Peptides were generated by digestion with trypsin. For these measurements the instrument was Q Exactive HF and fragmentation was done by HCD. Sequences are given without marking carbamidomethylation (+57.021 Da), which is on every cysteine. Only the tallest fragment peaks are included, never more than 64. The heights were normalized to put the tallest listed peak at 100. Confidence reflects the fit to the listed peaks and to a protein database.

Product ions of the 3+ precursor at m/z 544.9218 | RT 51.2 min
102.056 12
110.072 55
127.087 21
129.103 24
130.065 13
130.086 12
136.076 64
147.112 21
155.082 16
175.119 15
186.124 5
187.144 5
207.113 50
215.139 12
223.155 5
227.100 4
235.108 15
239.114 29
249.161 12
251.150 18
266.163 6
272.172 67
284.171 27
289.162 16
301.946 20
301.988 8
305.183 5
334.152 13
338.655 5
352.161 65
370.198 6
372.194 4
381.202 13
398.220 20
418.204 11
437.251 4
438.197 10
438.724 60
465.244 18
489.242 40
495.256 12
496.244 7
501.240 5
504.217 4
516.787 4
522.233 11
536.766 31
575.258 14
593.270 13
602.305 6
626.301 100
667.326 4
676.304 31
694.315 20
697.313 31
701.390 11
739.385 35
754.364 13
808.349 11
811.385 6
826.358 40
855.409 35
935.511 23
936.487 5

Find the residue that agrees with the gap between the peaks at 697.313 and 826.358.
Taking the difference yields 129.045, in agreement with glutamate (E), residue mass 129.043.

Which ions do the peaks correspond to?
110.07,H immonium
826.36,y7
676.30,b7-H2O
697.31,y6
239.11,b2
129.10,y1-H2O
147.11,y1
694.32,b7
575.26,b6-H2O
593.27,b6
102.06,E immonium
130.09,y1-NH3
495.26,y4
808.35,y7-H2O
522.23,b5
305.18,y3
338.66,b7-H2O++
504.22,b5-H2O

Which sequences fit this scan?
HTPEGATLESDW[Trp->Kynurenin]SAK, probability 90%

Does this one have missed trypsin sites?
None.

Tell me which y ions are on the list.
y1, y3, y4, y6 and y7.

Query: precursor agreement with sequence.
The calculated value is m/z 544.9215, and the resulting error is +0.5 ppm.